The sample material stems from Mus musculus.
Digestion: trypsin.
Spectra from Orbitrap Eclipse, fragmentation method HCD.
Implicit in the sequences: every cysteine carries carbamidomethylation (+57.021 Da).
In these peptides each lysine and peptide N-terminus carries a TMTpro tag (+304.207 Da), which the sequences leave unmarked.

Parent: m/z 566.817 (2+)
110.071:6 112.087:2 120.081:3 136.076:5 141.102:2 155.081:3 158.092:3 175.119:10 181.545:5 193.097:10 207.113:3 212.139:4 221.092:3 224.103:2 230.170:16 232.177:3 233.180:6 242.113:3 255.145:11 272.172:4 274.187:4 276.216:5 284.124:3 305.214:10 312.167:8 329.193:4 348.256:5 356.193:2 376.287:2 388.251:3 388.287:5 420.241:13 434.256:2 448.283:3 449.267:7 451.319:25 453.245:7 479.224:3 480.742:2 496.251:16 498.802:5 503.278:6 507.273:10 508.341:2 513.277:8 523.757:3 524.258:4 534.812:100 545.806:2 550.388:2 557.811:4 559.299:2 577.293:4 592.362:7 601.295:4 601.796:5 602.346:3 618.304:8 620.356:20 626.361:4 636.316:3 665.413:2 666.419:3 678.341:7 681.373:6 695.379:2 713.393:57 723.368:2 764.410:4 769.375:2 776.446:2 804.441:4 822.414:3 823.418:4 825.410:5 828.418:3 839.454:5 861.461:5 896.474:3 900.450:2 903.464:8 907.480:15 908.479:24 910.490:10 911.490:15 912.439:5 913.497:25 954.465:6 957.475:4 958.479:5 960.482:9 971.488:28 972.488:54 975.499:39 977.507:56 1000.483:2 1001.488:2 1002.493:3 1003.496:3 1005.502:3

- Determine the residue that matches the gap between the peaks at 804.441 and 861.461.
  A difference of 57.020 is observed; it matches glycine (G), residue mass 57.021.

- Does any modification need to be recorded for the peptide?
  No, nothing to report.

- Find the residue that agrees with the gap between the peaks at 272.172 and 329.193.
  With a residue mass of 57.021, glycine (G) matches the gap of 57.021.

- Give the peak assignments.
  175.119 (y1 +R), 272.172 (y2 +P), 329.193 (y3 +G), 513.277 (y5 +PS), 626.361 (y6 +L), 713.393 (y7 +S), 420.241 (b1 +D), 507.273 (b2 +S), 620.356 (b3 +L), 804.441 (b5 +PS), 861.461 (b6 +G), 158.092 (y1-NH3), 255.145 (y2-NH3), 312.167 (y3-NH3), 496.251 (y5-NH3), 695.379 (y7-H2O), 602.346 (b3-H2O), 592.362 (a3), 776.446 (a5), 557.811 (precursor-H2O++), 224.103 (internal PSG-H2O), 242.113 (internal PSG), 112.087 (immonium R-NH3), 305.214 (intact tag)

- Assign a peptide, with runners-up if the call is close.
  1) DSLPSGPR (prob. 99%)

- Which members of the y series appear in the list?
  y1, y2, y3, y5, y6 and y7.

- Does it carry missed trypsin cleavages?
  No missed sites.

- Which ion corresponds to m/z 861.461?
  m/z 861.461 is b6: the first 6 residues (DSLPSG), charge 1+.

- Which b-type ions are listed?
  b1, b2, b3, b5 and b6.